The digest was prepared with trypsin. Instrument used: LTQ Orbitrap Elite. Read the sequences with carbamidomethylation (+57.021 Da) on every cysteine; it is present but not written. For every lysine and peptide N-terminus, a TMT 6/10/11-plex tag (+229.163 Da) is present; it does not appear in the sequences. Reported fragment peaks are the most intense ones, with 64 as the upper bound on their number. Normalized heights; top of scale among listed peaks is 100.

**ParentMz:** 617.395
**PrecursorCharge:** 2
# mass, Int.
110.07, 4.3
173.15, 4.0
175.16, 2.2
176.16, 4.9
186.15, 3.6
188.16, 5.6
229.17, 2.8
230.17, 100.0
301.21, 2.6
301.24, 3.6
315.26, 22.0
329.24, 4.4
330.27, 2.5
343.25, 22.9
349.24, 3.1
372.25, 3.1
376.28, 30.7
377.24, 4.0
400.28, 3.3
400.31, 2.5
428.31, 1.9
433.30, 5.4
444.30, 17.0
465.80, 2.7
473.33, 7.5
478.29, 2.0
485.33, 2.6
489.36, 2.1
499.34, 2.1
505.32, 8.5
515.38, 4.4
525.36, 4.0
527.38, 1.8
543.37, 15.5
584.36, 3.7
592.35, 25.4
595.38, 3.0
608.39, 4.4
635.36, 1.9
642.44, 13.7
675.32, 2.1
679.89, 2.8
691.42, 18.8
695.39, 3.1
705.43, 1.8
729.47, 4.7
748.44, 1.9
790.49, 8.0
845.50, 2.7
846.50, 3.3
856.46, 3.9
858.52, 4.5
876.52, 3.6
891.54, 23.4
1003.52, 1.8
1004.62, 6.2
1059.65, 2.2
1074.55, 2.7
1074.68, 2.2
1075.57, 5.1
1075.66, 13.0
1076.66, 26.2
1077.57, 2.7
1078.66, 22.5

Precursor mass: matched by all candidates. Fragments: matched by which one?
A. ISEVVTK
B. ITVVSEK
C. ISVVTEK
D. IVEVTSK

Option B: ITVVSEK.

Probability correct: 0.99
Ions assigned: 376.28 = y1 | 505.32 = y2 | 592.35 = y3 | 691.42 = y4 | 790.49 = y5 | 891.54 = y6 | 343.25 = b1 | 444.30 = b2 | 543.37 = b3 | 642.44 = b4 | 729.47 = b5 | 858.52 = b6 | 525.36 = b3-H2O | 315.26 = a1 | 515.38 = a3 | 608.39 = parent-H2O 2+ | 230.17 = cleaved tag